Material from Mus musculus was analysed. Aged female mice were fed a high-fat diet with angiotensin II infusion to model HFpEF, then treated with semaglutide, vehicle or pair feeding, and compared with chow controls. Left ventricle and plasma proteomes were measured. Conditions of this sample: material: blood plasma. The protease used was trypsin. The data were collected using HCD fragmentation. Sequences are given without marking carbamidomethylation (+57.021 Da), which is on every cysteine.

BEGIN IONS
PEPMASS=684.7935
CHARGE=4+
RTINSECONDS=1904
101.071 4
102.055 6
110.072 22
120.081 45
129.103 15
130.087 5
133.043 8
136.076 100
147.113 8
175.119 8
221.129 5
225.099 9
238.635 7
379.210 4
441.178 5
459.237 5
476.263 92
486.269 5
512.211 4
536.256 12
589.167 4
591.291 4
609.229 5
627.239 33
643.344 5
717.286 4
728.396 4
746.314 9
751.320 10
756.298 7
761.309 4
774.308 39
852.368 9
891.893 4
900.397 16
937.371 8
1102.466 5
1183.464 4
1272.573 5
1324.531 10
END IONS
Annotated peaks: {"y(1)": 175.119, "y(3)": 379.210, "y(4)": 476.263, "y(4)^2": 238.635, "y(5)": 591.291, "y(6)": 751.320, "y(7)": 852.368, "y(9)": 1102.466, "y(11)": 1272.573, "y(15)^2": 900.397, "b(2)": 225.099, "b(5)": 512.211, "b(6)": 627.239, "b(7)": 774.308, "b(8)": 937.371, "b(13)^2": 761.309, "y(4)-NH3": 459.237, "y(15)-NH3^2": 891.893, "b(6)-H2O": 609.229, "b(7)-H2O": 756.298, "a(7)": 746.314, "immonium E": 102.055, "immonium H": 110.072, "immonium F": 120.081, "immonium C(cam)": 133.043, "immonium Y": 136.076}
Proposed sequence: HSGTEDFYP[Oxidation]YNHGISYTCDPGFR (confidence 40%) / HSGTEDFYPYNH[Oxidation]GISYTCDPGFR (confidence 35%)